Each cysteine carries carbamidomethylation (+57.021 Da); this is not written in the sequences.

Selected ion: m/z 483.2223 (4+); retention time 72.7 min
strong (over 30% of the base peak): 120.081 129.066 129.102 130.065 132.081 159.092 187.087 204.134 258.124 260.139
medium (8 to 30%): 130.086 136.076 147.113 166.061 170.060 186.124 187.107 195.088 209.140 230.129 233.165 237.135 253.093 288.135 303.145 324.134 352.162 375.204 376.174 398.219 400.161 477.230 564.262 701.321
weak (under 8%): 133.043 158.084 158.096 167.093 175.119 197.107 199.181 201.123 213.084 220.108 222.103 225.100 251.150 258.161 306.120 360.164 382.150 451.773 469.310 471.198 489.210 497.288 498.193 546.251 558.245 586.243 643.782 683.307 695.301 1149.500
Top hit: TWAWVHDFWHSTGDGK, probability 98%
Modifications: none | Formula: C91H116N24O24 | Mass error: +0.3 ppm | Backbone bonds with an ion: 8 of 15 | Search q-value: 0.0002 | From protein: Mannosylglycerate hydrolase MGH1-like glycoside hydrolase domain-containing protein (TDE_0996, Q73P04) | Protein positions: 23-38 | Species: Treponema denticola | Neutral mass: 1928.860 Da
Identified fragments:
147.113 → y1
204.134 → y2
477.230 → y5
564.262 → y6
701.321 → y7
1149.500 → y10
643.782 → y11(2+)
288.135 → b2
129.102 → y1-H2O
130.086 → y1-NH3
186.124 → y2-H2O
187.107 → y2-NH3
546.251 → y6-H2O
683.307 → y7-H2O
260.139 → a2
352.162 → VHD internal
400.161 → HDF internal
558.245 → FWHS internal
586.243 → HDFW internal
120.081 → immonium F
159.092 → immonium W

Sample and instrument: Sample from Treponema denticola ATCC 35405. Conditions of this sample: strain: ATCC 35405. Proteolysis: trypsin. The data come from Q Exactive.